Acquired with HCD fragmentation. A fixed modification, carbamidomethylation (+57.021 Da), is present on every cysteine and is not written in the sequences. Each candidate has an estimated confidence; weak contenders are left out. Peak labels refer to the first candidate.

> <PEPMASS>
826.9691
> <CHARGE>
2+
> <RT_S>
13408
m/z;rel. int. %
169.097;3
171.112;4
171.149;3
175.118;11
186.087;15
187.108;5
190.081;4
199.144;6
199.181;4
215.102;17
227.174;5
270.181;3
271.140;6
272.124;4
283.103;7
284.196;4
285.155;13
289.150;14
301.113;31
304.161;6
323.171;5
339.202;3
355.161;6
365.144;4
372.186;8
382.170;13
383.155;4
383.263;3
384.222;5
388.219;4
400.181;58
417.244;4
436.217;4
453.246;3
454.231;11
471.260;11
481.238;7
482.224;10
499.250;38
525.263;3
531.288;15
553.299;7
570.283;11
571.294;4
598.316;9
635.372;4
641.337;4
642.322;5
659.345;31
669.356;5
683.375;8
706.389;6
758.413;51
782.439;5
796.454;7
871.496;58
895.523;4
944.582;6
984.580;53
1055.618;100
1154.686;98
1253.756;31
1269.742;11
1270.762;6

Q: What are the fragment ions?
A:
int(VA) 171.112
int(VV-CO) 171.149
y1 175.118
int(GQ) 186.087
a2 187.108
int(VV) 199.144
int(LL-CO) 199.181
b2 215.102
int(LL) 227.174
int(VVA) 270.181
b3 272.124
int(VAL) 284.196
int(GQV) 285.155
int(DGQ) 301.113
y2 304.161
a4 372.186
b4-H2O 382.170
b4-NH3 383.155
int(VVAL) 383.263
int(GQVV) 384.222
b4 400.181
y3 417.244
b5-H2O 481.238
b5-NH3 482.224
b5 499.250
y4 531.288
b6 598.316
y5-H2O 641.337
y5-NH3 642.322
y5 659.345
b7 669.356
y6 758.413
b8 782.439
y7 871.496
b9 895.523
y8 984.580
y9 1055.618
y10 1154.686
y11 1253.756

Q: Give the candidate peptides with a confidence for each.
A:
  VDGQVVALLVQNLER, near certain, 99%

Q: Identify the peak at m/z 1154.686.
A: The peak at m/z 1154.686 comes from y10, that is, the last 10 residues (VALLVQNLER), charge 1+.